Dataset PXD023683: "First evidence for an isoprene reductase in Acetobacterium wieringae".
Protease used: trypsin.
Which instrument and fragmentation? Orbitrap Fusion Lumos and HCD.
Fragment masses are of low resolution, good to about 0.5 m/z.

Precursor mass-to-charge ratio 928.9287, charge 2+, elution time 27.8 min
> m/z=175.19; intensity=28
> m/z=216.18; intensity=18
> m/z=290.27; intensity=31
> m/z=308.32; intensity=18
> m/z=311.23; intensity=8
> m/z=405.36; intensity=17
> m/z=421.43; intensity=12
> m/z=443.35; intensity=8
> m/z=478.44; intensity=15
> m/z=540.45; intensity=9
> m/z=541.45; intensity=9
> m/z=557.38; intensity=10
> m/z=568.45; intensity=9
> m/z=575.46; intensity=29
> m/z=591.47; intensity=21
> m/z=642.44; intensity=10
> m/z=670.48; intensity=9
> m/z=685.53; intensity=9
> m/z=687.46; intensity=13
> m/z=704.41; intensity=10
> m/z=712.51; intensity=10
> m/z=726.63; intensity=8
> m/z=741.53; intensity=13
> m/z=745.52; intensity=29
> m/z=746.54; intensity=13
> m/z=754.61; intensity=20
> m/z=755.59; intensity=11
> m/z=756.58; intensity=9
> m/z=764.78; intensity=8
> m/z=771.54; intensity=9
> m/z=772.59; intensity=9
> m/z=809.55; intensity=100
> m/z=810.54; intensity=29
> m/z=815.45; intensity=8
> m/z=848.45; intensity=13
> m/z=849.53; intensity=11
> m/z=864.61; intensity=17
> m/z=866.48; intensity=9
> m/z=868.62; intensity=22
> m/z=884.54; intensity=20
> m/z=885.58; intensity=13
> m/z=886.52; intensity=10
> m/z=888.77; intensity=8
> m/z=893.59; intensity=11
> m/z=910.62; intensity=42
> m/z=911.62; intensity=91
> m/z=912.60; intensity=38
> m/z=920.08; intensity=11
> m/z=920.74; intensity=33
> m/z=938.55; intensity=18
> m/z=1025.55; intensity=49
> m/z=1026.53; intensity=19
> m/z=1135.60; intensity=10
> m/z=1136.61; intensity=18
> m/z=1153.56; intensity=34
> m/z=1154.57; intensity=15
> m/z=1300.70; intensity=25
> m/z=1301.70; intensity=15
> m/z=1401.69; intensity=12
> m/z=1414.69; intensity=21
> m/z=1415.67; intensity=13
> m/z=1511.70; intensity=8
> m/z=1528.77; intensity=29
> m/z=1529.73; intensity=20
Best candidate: NTLNNFQSEPHGIDDR
ID confidence: very high, 99%
Elemental formula: C77H117N25O29
Precursor mass error: -1.1 ppm
Stretches of unproven order: N1-T2
Ion assignments: 175.19 y1, 290.27 y2, 405.36 y3, 575.46 y5, 712.51 y6, 809.55 y7, 938.55 y8, 1025.55 y9, 1153.56 y10, 1300.70 y11, 1414.69 y12, 1528.77 y13, 216.18 b2, 443.35 b4, 557.38 b5, 704.41 b6, 670.48 b12++, 1135.60 y10-H2O, 1136.61 y10-NH3, 1511.70 y13-NH3, 311.23 b3-H2O, 540.45 b5-NH3, 687.46 b6-NH3, 815.45 b7-NH3, 920.08 p-H2O++, 810.54 y7 isotope, 1026.53 y9 isotope, 1154.57 y10 isotope, 1301.70 y11 isotope, 1415.67 y12 isotope, 1529.73 y13 isotope